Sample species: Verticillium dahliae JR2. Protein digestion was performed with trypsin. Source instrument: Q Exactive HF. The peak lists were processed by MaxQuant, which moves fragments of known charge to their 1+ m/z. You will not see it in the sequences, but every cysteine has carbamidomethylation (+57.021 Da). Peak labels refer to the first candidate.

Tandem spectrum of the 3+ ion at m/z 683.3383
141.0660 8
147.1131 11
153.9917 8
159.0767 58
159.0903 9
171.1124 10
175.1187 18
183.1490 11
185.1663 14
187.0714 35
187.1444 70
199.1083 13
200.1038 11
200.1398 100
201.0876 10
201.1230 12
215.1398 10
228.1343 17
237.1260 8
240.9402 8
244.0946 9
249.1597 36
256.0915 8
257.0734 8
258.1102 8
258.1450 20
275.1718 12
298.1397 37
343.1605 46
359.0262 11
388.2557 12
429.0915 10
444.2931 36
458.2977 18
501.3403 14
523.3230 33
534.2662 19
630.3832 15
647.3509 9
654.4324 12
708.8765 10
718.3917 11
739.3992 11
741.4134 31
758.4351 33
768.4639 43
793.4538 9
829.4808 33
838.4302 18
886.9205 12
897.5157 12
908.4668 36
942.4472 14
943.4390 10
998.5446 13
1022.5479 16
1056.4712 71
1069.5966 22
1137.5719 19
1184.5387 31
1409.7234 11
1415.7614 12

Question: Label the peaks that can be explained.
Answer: 147.1131 [y(1)] | 275.1718 [y(2)] | 388.2557 [y(3)] | 501.3403 [y(4)] | 630.3832 [y(5)] | 758.4351 [y(6)] | 829.4808 [y(7)] | 838.4302 [y(14)++] | 187.0714 [b(2)] | 1056.4712 [b(10)] | 258.1450 [y(2)-NH3] | 741.4134 [y(6)-NH3] | 256.0915 [b(3)-H2O] | 159.0767 [a(2)]

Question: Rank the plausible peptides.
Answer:
- DASVVHFGENYAQELIQK, 0.99

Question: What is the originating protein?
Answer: Pyridoxal phosphate homeostasis protein (VDGE_01983, A0A444SAA6), residues 57 to 74; it is shared, with other genes numbering 1.

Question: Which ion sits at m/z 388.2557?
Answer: The annotation at m/z 388.2557 is y(3), which stands for the last 3 residues (IQK), charge 1+.